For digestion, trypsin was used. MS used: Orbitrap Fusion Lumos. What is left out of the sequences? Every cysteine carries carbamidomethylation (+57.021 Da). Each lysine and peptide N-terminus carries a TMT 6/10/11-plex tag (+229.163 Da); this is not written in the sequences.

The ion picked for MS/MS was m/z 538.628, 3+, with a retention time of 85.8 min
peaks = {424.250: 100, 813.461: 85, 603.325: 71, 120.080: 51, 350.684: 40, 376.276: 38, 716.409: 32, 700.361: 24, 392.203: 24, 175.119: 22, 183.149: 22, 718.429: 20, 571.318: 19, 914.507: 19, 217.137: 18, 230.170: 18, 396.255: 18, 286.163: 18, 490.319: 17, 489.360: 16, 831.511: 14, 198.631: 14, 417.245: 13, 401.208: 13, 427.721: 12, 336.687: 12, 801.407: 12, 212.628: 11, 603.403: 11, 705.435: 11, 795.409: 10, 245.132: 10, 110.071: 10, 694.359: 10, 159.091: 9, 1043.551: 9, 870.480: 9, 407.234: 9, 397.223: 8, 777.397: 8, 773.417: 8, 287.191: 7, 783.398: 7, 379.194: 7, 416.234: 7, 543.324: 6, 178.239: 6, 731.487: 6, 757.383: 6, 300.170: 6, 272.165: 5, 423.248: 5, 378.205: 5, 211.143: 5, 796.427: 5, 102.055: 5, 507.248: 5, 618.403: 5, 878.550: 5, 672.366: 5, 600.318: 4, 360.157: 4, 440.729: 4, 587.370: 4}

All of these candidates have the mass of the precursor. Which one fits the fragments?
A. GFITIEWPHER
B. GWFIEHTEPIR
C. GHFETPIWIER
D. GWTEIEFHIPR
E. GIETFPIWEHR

C
Ion types: b and y; matched: 2 for A, 2 for B, 17 for C, 2 for D and 2 for E.

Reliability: 99%
Annotated peaks: 102.055 E immonium | 110.071 H immonium | 120.080 F immonium | 159.091 W immonium | 175.119 y1 | 183.149 int(PI-CO) | 211.143 int(PI) | 212.628 b2++ | 230.170 whole tag | 286.163 b3++ | 287.191 b1 | 300.170 int(IW) | 350.684 b4++ | 392.203 b5-H2O++ | 396.255 a2 | 397.223 int(PIW) | 401.208 b5++ | 407.234 y6++ | 417.245 y3 | 424.250 b2 | 440.729 b6-H2O++ | 543.324 a3 | 571.318 b3 | 603.325 y4 | 672.366 a4 | 700.361 b4 | 716.409 y5 | 773.417 a5 | 783.398 b5-H2O | 796.427 y6-NH3 | 801.407 b5 | 813.461 y6 | 914.507 y7 | 1043.551 y8